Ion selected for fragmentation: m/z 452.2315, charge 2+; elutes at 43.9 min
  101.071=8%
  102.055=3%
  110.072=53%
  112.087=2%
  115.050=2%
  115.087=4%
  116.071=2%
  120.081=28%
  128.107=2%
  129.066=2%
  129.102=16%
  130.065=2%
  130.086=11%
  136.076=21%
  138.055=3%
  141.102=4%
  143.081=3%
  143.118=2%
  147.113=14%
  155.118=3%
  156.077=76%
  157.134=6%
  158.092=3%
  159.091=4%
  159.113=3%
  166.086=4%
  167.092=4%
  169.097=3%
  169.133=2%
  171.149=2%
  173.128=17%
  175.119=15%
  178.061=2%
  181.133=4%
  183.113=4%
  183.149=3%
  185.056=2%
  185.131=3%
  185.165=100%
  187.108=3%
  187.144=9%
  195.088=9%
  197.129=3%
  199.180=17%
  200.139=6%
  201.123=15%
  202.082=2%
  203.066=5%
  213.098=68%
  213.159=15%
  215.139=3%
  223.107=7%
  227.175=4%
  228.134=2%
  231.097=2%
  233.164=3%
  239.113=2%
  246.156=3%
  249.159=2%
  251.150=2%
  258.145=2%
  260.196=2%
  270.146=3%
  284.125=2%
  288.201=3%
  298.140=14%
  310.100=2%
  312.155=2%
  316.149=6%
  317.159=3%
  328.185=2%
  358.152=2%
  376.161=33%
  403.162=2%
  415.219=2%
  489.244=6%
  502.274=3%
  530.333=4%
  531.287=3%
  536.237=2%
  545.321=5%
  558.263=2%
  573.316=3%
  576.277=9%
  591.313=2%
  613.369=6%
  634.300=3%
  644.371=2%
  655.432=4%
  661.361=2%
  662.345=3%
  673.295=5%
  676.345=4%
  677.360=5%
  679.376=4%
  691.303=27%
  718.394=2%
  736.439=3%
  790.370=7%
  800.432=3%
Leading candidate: LVDSLYGH, 0.99
PTMs: none | Calculated monoisotopic mass: 902.4498 Da | Precursor error: -1.5 ppm | Share of listed intensity explained: 60% | Backbone bonds with an ion: 7 of 7 | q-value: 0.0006 | Protein match: Protein penguin (peng, O61345) | Protein positions: 236-243 | Observed mass: 902.448 Da | Termini: one end was not made by the enzyme | Residues the ladder does not order: none
Interpreted peaks: {"a2": 185.165, "y1": 156.077, "y2": 213.098, "imm(H)": 110.072, "y3": 376.161, "y6": 691.303, "imm(Y)": 136.076, "int(SL-28)": 173.128, "int(SL)": 201.123, "b2": 213.159, "int(DSL-18)": 298.140, "y2-18": 195.088, "y5": 576.277, "y7": 790.370, "int(DSL)": 316.149, "y4": 489.244, "y6-18": 673.295, "int(DS)": 203.066, "int(SL-18)": 183.113, "b4": 415.219, "b3": 328.185, "y5-18": 558.263, "y3-18": 358.152, "int(DS-18)": 185.056}

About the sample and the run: The biological source of the sample is Drosophila melanogaster. Peptides were produced with trypsin as the protease. Precursors were fragmented using HCD; instrument: Q Exactive.